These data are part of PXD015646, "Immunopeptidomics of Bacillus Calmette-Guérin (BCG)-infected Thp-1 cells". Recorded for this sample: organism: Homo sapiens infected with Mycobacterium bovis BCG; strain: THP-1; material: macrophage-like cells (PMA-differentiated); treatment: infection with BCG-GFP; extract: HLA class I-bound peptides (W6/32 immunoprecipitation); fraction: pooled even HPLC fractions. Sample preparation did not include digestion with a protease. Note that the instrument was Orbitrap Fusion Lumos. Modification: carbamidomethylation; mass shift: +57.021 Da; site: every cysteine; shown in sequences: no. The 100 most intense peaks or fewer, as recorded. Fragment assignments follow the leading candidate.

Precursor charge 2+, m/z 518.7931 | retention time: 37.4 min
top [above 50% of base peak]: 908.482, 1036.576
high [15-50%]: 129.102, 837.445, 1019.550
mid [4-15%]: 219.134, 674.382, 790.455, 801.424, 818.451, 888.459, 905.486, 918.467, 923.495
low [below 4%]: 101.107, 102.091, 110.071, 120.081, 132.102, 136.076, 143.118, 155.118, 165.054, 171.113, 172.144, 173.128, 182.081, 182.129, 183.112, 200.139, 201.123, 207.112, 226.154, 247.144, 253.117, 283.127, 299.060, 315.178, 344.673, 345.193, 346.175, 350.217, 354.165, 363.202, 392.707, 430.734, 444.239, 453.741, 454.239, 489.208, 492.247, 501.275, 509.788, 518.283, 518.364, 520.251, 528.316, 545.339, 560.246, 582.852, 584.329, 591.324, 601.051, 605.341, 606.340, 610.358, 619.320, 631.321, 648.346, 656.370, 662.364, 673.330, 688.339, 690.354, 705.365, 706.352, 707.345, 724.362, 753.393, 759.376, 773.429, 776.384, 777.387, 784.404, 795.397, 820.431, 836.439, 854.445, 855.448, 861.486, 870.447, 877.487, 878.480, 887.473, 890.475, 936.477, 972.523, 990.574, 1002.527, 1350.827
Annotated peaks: 132.102 y1 +L, 219.134 y2 +S, 545.339 y5 +RGI, 674.382 y6 +E, 837.445 y7 +Y, 908.482 y8 +A, 200.139 b2 +KA, 363.202 b3 +Y, 492.247 b4 +E, 648.346 b5 +R, 705.365 b6 +G, 818.451 b7 +I, 905.486 b8 +S, 201.123 y2-H2O, 528.316 y5-NH3, 656.370 y6-H2O, 890.475 y8-H2O, 182.129 b2-H2O, 183.112 b2-NH3, 345.193 b3-H2O, 346.175 b3-NH3, 631.321 b5-NH3, 688.339 b6-NH3, 344.673 b6-NH3(2+), 801.424 b7-NH3, 887.473 b8-H2O, 888.459 b8-NH3, 444.239 b8-H2O(2+), 101.107 a1, 172.144 a2, 790.455 a7, 877.487 a8, 509.788 p-H2O(2+), 1036.576 p, 143.118 int(GI-CO), 171.113 int(GI), 520.251 int(AYER), 136.076 imm(Y)
Best match: KAYERGISL (confident)
PTMs: none
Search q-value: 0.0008
Protein match: Pre-mRNA-splicing factor SYF1 (XAB2, Q9HCS7)
Residues: 539-547
Order not fixed by the main ion series: none